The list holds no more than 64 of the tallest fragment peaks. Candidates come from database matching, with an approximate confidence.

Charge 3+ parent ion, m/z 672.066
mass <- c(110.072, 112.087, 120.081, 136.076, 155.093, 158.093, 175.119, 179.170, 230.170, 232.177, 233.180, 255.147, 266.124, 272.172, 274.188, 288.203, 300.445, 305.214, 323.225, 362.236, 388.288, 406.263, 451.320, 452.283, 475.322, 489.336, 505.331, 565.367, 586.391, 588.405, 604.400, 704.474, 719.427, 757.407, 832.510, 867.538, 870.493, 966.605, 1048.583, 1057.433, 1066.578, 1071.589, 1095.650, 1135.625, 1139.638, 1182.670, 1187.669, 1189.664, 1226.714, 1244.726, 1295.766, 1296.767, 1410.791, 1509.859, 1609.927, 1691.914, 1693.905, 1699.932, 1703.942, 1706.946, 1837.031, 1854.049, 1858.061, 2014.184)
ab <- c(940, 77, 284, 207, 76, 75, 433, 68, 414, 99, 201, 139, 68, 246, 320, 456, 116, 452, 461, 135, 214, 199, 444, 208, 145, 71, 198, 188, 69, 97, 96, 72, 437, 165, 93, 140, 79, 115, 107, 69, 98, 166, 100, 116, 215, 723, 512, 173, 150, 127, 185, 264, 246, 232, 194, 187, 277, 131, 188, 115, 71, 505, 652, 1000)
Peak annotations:
175.119 y1 +R
272.172 y2 +P
704.474 y3 +K(+304.21)
867.538 y4 +Y
966.605 y5 +V
1095.650 y6 +E
1295.766 y8 +LS
1410.791 y9 +D
1509.859 y10 +V
406.263 b1 +(+304.21)-T
505.331 b2 +V
604.400 b3 +V
719.427 b4 +D
832.510 b5 +L
1048.583 b7 +SE
158.093 y1-NH3
255.147 y2-NH3
586.391 b3-H2O
2014.184 p
112.087 imm. R-NH3
136.076 imm. Y
305.214 intact tag
1296.767 y8 isotope
Peptide call: (+304.21)-TVVDLSEVYK(+304.21)PR
Certainty: 99%
Matched intensity: 34%
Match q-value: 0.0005
Protein match: Coiled-coil domain-containing protein 93 (CCDC93, Q567U6)
Order taken from the database: none

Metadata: This sample is of Homo sapiens origin. Proteins were digested with trypsin. MS used: Q Exactive HF-X. Fragments with a clear isotope pattern were recalculated as singly charged ions.